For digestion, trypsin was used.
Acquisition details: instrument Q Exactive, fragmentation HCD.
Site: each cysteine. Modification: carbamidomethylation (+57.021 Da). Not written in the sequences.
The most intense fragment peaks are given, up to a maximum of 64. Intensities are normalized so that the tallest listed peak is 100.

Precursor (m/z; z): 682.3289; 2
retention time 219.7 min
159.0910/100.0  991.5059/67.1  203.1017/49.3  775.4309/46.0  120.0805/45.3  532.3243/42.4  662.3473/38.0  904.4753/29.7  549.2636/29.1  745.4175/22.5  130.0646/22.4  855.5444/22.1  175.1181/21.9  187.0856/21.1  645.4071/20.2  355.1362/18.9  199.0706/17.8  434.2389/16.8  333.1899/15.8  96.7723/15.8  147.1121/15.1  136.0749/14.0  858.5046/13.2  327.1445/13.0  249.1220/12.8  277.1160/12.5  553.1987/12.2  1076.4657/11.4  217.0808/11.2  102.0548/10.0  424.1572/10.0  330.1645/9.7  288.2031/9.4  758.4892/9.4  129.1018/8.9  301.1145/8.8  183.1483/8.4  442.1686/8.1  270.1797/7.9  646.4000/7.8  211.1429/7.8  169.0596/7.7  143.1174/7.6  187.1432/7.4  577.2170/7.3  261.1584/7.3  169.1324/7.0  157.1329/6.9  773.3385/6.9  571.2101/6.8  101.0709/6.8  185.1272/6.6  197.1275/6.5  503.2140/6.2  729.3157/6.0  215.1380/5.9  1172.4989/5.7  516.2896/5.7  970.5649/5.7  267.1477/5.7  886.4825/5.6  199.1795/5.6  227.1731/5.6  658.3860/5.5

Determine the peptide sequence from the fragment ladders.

Neutral precursor mass: 1362.643 Da, from m/z 682.3289 at charge 2+.

Series: y; read from: C-terminus; start: water plus a proton (19.018):
y1 147.1121: +128.0943 = K
y2 333.1899: +186.0778 = W
y3 434.2389: +101.0490 = T
y4 549.2636: +115.0247 = D
y5 662.3473: +113.0837 = L/I
y6 775.4309: +113.0836 = L/I
y7 904.4753: +129.0444 = E
y8 991.5059: +87.0306 = S
Intact peptide (MH+) less the final y ion: 372.14 = a gap consistent with W + W

Partial sequence: (372.14 Da)SELLDTWK. Each L may be isoleucine.

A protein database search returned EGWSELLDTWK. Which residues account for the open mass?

372.14 = EGW (calculated 372.143)
Whole peptide: calculated 1362.646 Da, measured 1362.643.

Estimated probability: 99%
Assignments: [(102.0548, "a1"), (129.1018, "y1-H2O"), (147.1121, "y1"), (159.0910, "immonium W"), (169.0596, "b2-H2O"), (199.0706, "int(SE-H2O)"), (199.1795, "int(LL-CO)"), (217.0808, "int(SE)"), (227.1731, "int(LL)"), (330.1645, "int(SEL)"), (333.1899, "y2"), (355.1362, "b3-H2O"), (434.2389, "y3"), (442.1686, "b4-H2O"), (549.2636, "y4"), (571.2101, "b5-H2O"), (662.3473, "y5"), (775.4309, "y6"), (904.4753, "y7"), (991.5059, "y8")]